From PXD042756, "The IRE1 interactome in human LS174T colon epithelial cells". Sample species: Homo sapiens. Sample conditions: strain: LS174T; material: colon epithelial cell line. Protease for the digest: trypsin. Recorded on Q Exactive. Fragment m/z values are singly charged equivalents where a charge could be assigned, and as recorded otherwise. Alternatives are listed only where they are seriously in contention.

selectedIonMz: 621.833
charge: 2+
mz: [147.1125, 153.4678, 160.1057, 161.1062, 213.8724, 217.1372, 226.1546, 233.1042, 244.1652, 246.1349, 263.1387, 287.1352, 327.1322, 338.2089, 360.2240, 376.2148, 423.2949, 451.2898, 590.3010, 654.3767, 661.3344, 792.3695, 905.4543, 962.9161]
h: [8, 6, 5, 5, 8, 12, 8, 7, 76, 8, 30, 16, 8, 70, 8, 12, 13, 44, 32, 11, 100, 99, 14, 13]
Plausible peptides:
1. (-17.03)-QLLLMASQMPK (0.99)
PTMs: cyclisation to pyroglutamate on the N-terminus
Formula: C55H95N13O15S2
Bond coverage: 6 of 10
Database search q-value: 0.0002
Organism: Homo sapiens
Measured neutral mass: 1241.651 Da
Peak assignments: 147.1125 (y1); 244.1652 (y2); 590.3010 (y5); 661.3344 (y6); 792.3695 (y7); 905.4543 (y8); 338.2089 (b3); 451.2898 (b4); 226.1546 (y2-H2O); 287.1352 (y5-NH3^2+); 423.2949 (a4)